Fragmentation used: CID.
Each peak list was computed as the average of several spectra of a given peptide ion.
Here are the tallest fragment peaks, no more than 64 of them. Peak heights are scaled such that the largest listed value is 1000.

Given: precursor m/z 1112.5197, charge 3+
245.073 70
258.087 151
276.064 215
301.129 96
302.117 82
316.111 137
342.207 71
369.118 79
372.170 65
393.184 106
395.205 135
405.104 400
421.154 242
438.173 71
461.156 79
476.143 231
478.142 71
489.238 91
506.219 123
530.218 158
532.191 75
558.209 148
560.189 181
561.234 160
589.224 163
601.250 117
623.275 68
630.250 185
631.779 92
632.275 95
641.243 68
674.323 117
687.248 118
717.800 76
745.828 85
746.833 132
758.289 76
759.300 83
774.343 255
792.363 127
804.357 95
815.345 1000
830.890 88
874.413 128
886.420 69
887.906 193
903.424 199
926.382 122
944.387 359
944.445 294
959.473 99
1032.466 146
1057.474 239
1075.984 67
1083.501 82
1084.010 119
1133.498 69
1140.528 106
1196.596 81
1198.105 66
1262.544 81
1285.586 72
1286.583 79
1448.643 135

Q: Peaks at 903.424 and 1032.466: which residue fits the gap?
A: Here the gap is 129.042, a match for glutamate (E) with its residue mass of 129.043.

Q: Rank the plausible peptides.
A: C(cam)DEALSKVETEIDGLNIYDILEPC(cam)YHAPA 0.99

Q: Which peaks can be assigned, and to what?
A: int(DE) = 245.073; int(PC(cam)) = 258.087; b2 = 276.064; int(YH) = 301.129; int(DEA) = 316.111; int(DIL) = 342.207; int(YHA) = 372.170; y4 = 395.205; b3 = 405.104; int(PC(cam)Y) = 421.154; int(C(cam)YH) = 461.156; b4 = 476.143; int(NIYD) = 506.219; int(C(cam)YHA) = 532.191; int(PC(cam)YH) = 558.209; a5 = 561.234; b5 = 589.224; b11-NH3²⁺ = 623.275; b11²⁺ = 631.779; b11²⁺ 13C = 632.275; b13²⁺ = 745.828; b14²⁺ = 774.343; b7 = 804.357; y7 = 815.345; b15²⁺ = 830.890; b16²⁺ = 887.906; b8 = 903.424; y8-H2O = 926.382; y8 = 944.387; b17²⁺ = 944.445; b9 = 1032.466; y9 = 1057.474; b19²⁺ = 1083.501; b19²⁺ 13C = 1084.010; b10 = 1133.498; b21²⁺ = 1196.596; b11 = 1262.544; y11 = 1285.586; y11 13C = 1286.583; y12 = 1448.643